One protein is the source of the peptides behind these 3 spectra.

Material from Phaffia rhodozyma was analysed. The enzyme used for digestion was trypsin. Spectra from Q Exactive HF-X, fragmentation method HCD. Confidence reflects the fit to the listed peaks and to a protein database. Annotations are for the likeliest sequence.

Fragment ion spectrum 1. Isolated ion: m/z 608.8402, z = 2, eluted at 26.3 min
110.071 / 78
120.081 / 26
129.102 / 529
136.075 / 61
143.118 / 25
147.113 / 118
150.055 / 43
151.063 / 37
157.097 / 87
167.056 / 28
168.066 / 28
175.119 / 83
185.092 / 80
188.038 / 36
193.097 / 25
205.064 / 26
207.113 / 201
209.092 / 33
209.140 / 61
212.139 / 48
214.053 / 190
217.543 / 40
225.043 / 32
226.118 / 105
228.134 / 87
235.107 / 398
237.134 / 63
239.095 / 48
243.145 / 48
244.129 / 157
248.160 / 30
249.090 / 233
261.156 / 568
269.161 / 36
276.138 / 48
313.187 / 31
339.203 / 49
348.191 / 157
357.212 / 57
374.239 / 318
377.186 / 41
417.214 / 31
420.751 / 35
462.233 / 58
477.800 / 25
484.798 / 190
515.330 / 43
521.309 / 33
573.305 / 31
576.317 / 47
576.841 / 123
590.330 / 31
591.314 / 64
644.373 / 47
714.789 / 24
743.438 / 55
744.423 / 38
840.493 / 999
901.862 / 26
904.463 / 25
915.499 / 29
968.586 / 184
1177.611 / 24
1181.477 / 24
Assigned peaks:
y1+ 175.119
b2-CH4SO+ 185.092
b2+ 249.090
b3-CH4SO+ 313.187
b3+ 377.186
y7++ 420.751
y8++ 484.798
y4+ 515.330
b5+ 573.305
precursor-CH4SO++ 576.841
y5+ 644.373
y6+ 743.438
y7+ 840.493
y8+ 968.586
Best candidate: TM[Oxidation]KPVEQVLR
Posterior probability: 0.99
Lower-ranked matches: -

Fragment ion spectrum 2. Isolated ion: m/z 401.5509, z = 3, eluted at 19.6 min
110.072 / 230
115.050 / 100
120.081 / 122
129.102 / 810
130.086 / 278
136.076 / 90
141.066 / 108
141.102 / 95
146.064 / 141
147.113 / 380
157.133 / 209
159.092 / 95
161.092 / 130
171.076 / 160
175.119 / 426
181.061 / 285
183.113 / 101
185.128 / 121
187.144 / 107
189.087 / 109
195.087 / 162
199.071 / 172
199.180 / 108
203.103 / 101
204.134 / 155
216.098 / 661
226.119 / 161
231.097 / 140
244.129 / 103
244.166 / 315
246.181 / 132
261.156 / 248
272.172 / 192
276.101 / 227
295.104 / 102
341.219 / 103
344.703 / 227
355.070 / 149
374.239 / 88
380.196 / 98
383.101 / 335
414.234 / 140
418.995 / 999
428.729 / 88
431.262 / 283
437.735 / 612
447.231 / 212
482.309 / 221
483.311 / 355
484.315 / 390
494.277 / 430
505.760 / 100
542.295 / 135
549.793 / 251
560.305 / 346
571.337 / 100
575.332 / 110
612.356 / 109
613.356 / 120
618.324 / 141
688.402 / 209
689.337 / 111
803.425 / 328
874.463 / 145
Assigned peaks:
y1-H2O+ 129.102
y1-NH3+ 130.086
y1+ 147.113
b2-NH3+ 199.071
y2+ 204.134
b2+ 216.098
y3-NH3+ 244.129
y3+ 261.156
y7++ 344.703
y4+ 374.239
y5-NH3+ 414.234
y9-H2O++ 428.729
y5+ 431.262
y9++ 437.735
y10++ 494.277
y6-H2O+ 542.295
y11-NH3++ 549.793
y6+ 560.305
y7+ 688.402
y8+ 803.425
y9+ 874.463
Best candidate: SQLADKEGLGGK
Posterior probability: 0.99
Lower-ranked matches: -

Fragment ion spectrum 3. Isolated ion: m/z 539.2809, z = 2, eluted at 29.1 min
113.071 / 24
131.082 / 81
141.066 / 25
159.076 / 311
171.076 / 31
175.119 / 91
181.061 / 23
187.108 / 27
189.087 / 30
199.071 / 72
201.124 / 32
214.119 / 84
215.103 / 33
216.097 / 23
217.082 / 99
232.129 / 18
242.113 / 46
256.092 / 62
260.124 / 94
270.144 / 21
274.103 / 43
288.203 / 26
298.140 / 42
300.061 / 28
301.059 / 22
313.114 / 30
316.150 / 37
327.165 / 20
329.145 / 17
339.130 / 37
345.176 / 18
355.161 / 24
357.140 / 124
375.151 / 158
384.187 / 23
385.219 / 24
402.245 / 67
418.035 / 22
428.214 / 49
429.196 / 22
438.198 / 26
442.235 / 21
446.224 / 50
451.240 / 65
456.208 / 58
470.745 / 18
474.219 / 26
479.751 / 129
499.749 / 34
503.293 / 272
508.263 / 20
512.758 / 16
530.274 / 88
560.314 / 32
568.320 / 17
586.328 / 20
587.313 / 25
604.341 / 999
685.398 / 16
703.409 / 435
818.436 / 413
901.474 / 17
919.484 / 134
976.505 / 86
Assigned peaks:
a2+ 131.082
b2-H2O+ 141.066
b2+ 159.076
y1+ 175.119
int DV-CO 187.108
int TD-CO 189.087
int TD-H2O 199.071
int VT 201.124
int DV 215.103
int TN 216.097
int TD 217.082
a3+ 232.129
b3-H2O+ 242.113
int GTD-H2O 256.092
b3+ 260.124
int GTD 274.103
y2+ 288.203
int TDV-H2O 298.140
int TDV 316.150
b4-H2O+ 357.140
b4+ 375.151
y3-NH3+ 385.219
y3+ 402.245
a5+ 446.224
y8-H2O++ 451.240
b5-H2O+ 456.208
b5+ 474.219
y9-H2O++ 479.751
y4+ 503.293
precursor-H2O++ 530.274
y5-H2O+ 586.328
y5-NH3+ 587.313
y5+ 604.341
y6-H2O+ 685.398
y6+ 703.409
y7+ 818.436
y8-H2O+ 901.474
y8+ 919.484
y9+ 976.505
Best candidate: TGTDVTTNLR
Posterior probability: 0.99
Lower-ranked matches: -

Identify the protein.
non-chaperonin molecular chaperone ATPase (A0A0F7SXV6).

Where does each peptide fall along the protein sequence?
TGTDVTTNLR (287-296), TMKPVEQVLR (351-360), SQLADKEGLGGK (587-598).

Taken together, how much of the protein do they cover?
The covered part amounts to 32 of 661 residues (5%).